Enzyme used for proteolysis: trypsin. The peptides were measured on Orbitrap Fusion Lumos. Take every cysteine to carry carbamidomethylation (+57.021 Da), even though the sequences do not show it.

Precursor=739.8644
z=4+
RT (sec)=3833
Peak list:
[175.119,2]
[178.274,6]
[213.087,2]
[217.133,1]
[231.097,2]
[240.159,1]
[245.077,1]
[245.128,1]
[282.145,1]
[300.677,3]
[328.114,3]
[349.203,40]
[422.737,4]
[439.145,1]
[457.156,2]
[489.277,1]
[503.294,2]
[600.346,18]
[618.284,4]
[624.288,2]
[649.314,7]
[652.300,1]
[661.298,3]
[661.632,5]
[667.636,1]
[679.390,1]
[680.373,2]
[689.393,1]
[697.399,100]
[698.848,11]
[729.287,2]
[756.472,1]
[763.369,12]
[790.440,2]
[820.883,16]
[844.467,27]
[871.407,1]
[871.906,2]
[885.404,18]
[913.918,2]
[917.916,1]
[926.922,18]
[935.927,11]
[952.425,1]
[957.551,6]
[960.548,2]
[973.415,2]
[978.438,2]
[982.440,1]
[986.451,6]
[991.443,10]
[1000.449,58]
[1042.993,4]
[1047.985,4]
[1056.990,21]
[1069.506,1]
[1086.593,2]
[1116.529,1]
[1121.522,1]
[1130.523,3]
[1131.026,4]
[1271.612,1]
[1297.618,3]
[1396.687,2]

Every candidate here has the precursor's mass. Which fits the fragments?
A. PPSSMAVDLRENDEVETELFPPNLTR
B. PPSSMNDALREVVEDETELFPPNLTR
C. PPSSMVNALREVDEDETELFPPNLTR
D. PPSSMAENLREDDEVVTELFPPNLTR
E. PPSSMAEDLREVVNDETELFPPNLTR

B, PPSSMNDALREVVEDETELFPPNLTR. The number of matched b and y ions is 19 for A, 24 for B, 20 for C, 16 for D and 18 for E.

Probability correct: 0.99
Fragment matches: 175.119 = y1, 213.087 = internal-ET-H2O, 217.133 = internal-FP-CO, 231.097 = internal-ET, 245.077 = internal-ED, 245.128 = internal-FP, 282.145 = b3, 300.677 = y5^2, 349.203 = y6^2, 422.737 = y7^2, 503.294 = y4, 600.346 = y5, 649.314 = b12^2, 679.390 = y6-H2O, 680.373 = y6-NH3, 697.399 = y6, 698.848 = b13^2, 729.287 = b7, 763.369 = b14^2, 820.883 = b15^2, 844.467 = y7, 885.404 = b16^2, 926.922 = b17-H2O^2, 935.927 = b17^2, 957.551 = y8, 991.443 = b18-H2O^2, 1000.449 = b18^2, 1047.985 = b19-H2O^2, 1056.990 = b19^2, 1069.506 = b10, 1086.593 = y9, 1121.522 = b20-H2O^2, 1130.523 = b20^2, 1131.026 = b20^2 isotope, 1297.618 = b12, 1396.687 = b13